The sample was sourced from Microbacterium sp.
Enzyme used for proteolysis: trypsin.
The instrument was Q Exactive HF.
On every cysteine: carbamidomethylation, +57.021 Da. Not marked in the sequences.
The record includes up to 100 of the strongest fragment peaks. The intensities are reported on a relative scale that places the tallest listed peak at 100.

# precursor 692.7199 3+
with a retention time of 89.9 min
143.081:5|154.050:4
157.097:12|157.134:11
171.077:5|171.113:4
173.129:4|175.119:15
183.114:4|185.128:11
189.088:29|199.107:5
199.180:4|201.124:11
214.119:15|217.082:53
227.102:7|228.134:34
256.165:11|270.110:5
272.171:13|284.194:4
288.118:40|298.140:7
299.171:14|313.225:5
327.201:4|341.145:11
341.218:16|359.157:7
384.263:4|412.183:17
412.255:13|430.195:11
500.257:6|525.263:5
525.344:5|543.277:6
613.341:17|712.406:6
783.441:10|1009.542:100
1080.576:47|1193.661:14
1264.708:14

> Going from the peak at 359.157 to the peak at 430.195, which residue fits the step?
A gap of 71.038 fits alanine (A), residue mass 71.037.

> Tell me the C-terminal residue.
It is arginine (R).

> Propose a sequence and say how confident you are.
SEAAALLGVAIAPEAVITSHR (confidence 0.99)

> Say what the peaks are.
143.081: int(AA), 157.097: int(GV), 157.134: int(AL-CO), 171.113: int(LG), 175.119: y1, 185.128: int(AL), 189.088: a2, 199.107: int(PE-CO), 214.119: int(AAA), 217.082: b2, 227.102: int(PE), 228.134: int(GVA), 256.165: int(AAL), 270.110: b3-H2O, 284.194: int(LLG), 288.118: b3, 298.140: int(APE), 327.201: int(AAAL), 341.145: b4-H2O, 341.218: int(LGVA), 359.157: b4, 412.183: b5-H2O, 430.195: b5, 500.257: y4, 525.263: b6-H2O, 543.277: b6, 613.341: y5, 712.406: y6, 783.441: y7, 1009.542: y9, 1080.576: y10, 1193.661: y11, 1264.708: y12